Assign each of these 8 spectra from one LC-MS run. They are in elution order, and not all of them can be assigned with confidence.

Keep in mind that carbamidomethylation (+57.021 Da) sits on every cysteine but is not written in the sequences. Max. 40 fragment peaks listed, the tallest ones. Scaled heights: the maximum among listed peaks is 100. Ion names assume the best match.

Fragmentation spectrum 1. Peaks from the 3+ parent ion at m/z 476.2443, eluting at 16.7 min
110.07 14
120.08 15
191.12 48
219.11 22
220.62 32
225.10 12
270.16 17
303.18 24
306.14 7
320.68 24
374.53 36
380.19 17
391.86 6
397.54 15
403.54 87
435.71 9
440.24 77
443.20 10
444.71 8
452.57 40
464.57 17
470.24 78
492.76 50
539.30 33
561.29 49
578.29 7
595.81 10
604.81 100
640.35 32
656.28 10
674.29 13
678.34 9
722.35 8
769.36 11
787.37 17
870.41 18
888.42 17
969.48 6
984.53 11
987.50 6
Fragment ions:
mz,ion
303.18,y2
440.24,y3
220.62,y3++
539.30,y4
270.16,y4++
640.35,y5
320.68,y5++
984.53,y9
492.76,y9++
561.29,y10++
374.53,y10+++
604.81,y11++
403.54,y11+++
678.34,y12++
452.57,y12+++
219.11,b2
306.14,b3
443.20,b4
674.29,b7
787.37,b8
888.42,b9
444.71,b9++
595.81,y11-H2O++
656.28,b7-H2O
769.36,b8-H2O
870.41,b9-H2O
435.71,b9-H2O++
969.48,b10-H2O
191.12,a2
470.24,prec-H2O+++
225.10,int SH
110.07,H immonium
120.08,F immonium
Leading candidate: AFSHGSSLTVHQR
Assignment confidence: 99%
Cleavages seen: 9 of 12

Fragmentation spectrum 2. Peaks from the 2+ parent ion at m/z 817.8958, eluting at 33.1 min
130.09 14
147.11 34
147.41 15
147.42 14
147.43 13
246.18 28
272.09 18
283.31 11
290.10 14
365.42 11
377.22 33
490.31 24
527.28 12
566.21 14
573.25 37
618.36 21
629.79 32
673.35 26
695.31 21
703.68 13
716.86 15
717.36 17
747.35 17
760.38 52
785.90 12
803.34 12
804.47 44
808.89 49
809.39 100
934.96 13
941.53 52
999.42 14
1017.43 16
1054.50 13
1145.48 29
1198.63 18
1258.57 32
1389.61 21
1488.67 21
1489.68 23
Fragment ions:
mz,ion
147.11,y1
246.18,y2
377.22,y3
490.31,y4
618.36,y5
804.47,y7
941.53,y8
1198.63,y10
673.35,y11++
716.86,y12++
760.38,y13++
290.10,b3
566.21,b5
1017.43,b9
1145.48,b10
573.25,b10++
1258.57,b11
629.79,b11++
1389.61,b12
695.31,b12++
1488.67,b13
130.09,y1-NH3
272.09,b3-H2O
999.42,b9-H2O
808.89,prec-H2O++
809.39,prec-NH3++
717.36,y12++ isotope
1489.68,b13 isotope
Leading candidate: DSSFEQHSVQIMVK
Assignment confidence: 99%
Cleavages seen: 12 of 13

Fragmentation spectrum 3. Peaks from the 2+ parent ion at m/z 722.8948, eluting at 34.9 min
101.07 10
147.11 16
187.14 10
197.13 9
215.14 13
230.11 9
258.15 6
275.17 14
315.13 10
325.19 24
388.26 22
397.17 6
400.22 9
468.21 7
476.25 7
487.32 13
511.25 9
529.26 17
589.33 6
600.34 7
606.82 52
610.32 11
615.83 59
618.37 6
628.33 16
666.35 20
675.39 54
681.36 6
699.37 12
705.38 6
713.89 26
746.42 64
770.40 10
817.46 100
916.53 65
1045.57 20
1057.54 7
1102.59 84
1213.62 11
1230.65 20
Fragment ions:
mz,ion
147.11,y1
275.17,y2
388.26,y3
487.32,y4
618.37,y5
675.39,y6
746.42,y7
817.46,y8
916.53,y9
1045.57,y10
1102.59,y11
1230.65,y12
615.83,y12++
666.35,y13++
215.14,b2
400.22,b4
529.26,b5
628.33,b6
699.37,b7
770.40,b8
1057.54,b11
258.15,y2-NH3
1213.62,y12-NH3
606.82,y12-H2O++
197.13,b2-H2O
325.19,b3-H2O
511.25,b5-H2O
610.32,b6-H2O
681.36,b7-H2O
187.14,a2
600.34,a6
713.89,prec-H2O++
230.11,int TQ
315.13,int QGE
101.07,Q immonium
Leading candidate: LTQGEVAAGMVLQK
Assignment confidence: 99%
Cleavages seen: 13 of 13

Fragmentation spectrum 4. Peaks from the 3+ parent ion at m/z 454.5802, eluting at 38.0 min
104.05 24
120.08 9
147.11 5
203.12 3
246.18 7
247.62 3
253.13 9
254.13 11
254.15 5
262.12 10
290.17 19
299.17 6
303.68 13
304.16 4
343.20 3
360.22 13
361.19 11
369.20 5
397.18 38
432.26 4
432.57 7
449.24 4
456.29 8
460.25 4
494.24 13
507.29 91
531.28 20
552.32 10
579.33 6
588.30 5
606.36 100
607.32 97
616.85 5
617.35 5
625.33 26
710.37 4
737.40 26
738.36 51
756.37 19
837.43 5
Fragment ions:
mz,ion
147.11,y1
246.18,y2
360.22,y3
507.29,y4
254.15,y4++
606.36,y5
303.68,y5++
737.40,y6
369.20,y6++
552.32,y9++
616.85,y10++
625.33,b5
756.37,b6
343.20,y3-NH3
397.18,b3-H2O
494.24,b4-H2O
247.62,b4-H2O++
607.32,b5-H2O
304.16,b5-H2O++
738.36,b6-H2O
837.43,b7-H2O
262.12,int FN
361.19,int VFN
460.25,int VFNV
104.05,M immonium
120.08,F immonium
617.35,y10++ isotope
Leading candidate: EERPLMVFNVK
Assignment confidence: 99%
Cleavages seen: 8 of 10

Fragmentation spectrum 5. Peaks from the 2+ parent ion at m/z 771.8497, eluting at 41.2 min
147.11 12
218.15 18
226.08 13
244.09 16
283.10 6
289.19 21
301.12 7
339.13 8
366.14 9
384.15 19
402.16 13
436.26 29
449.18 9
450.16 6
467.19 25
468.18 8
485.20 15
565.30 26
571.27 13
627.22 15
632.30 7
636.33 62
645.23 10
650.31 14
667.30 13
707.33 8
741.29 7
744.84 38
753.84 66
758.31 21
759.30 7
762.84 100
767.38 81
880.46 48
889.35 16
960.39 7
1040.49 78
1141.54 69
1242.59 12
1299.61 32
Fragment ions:
mz,ion
147.11,y1
218.15,y2
289.19,y3
436.26,y4
565.30,y5
636.33,y6
767.38,y7
880.46,y8
1040.49,y9
1141.54,y10
571.27,y10++
1242.59,y11
1299.61,y12
650.31,y12++
707.33,y13++
244.09,b2
301.12,b3
402.16,b4
226.08,b2-H2O
283.10,b3-H2O
384.15,b4-H2O
485.20,b5-H2O
645.23,b6-H2O
758.31,b7-H2O
759.30,b7-NH3
889.35,b8-H2O
960.39,b9-H2O
762.84,prec-H2O++
Leading candidate: ENGTTCLMAEFAAK
Assignment confidence: 99%
Cleavages seen: 13 of 13

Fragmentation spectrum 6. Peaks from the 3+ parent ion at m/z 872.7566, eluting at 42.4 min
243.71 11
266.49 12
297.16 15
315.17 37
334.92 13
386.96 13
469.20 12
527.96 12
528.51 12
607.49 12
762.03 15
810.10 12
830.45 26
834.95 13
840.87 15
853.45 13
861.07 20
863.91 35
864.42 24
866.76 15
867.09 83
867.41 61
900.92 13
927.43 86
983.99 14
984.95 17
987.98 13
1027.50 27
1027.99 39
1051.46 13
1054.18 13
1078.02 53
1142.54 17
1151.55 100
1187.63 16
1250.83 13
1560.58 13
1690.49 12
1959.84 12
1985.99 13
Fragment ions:
mz,ion
927.43,y18++
983.99,y19++
1027.50,y20++
1078.02,y21++
1151.55,y22++
315.17,b3
297.16,b3-H2O
1142.54,b11-H2O
866.76,prec-H2O+++
867.09,prec-NH3+++
1027.99,y20++ isotope
Leading candidate: NSIFTSLPANDHSSFTTSAGTYLGK
Assignment confidence: 60%

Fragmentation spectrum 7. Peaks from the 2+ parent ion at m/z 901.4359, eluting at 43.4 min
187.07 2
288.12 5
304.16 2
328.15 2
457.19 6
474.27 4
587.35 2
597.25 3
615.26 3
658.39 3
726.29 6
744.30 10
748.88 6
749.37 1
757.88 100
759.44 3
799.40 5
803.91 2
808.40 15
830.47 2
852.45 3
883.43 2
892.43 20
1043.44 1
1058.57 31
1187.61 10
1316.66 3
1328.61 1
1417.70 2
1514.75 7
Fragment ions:
mz,ion
304.16,y2
474.27,y4
587.35,y5
658.39,y6
759.44,y7
830.47,y8
1058.57,y10
1187.61,y11
1316.66,y12
1417.70,y13
1514.75,y14
757.88,y14++
808.40,y15++
187.07,b2
288.12,b3
615.26,b6
744.30,b7
1043.44,b10
1328.61,b13
748.88,y14-H2O++
749.37,y14-NH3++
799.40,y15-H2O++
597.25,b6-H2O
726.29,b7-H2O
892.43,prec-H2O++
328.15,int PTE
457.19,int PTEE
Leading candidate: DATPTEEPMATALGLER
Assignment confidence: 99%
Cleavages seen: 12 of 16

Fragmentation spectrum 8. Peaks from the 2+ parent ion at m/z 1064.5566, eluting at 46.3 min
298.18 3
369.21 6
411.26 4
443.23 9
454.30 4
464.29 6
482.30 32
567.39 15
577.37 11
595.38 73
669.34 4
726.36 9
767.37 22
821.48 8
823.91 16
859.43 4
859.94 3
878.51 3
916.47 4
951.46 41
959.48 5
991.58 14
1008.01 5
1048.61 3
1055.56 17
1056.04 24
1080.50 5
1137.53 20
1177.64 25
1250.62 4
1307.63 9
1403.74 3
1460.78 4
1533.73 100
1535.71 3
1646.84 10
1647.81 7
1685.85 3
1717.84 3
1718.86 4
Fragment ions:
mz,ion
443.23,y5
669.34,y7
726.36,y8
951.46,y10
1080.50,y11
1137.53,y12
1250.62,y13
1307.63,y14
1533.73,y16
767.37,y16++
823.91,y17++
1717.84,y18
859.43,y18++
959.48,y20++
1008.01,y21++
298.18,b3
411.26,b4
482.30,b5
595.38,b6
821.48,b8
878.51,b9
991.58,b10
1048.61,b11
1177.64,b12
1685.85,b17
464.29,b5-H2O
577.37,b6-H2O
454.30,a5
567.39,a6
1055.56,prec-H2O++
1056.04,prec-NH3++
369.21,int PSLA
Leading candidate: LPSLALPEGLGEPQGPEGPGGR
Assignment confidence: 99%
Cleavages seen: 14 of 21

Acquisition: Experimental condition: run type: standard. Note that fragmentation was by HCD. Material: synthetic peptides.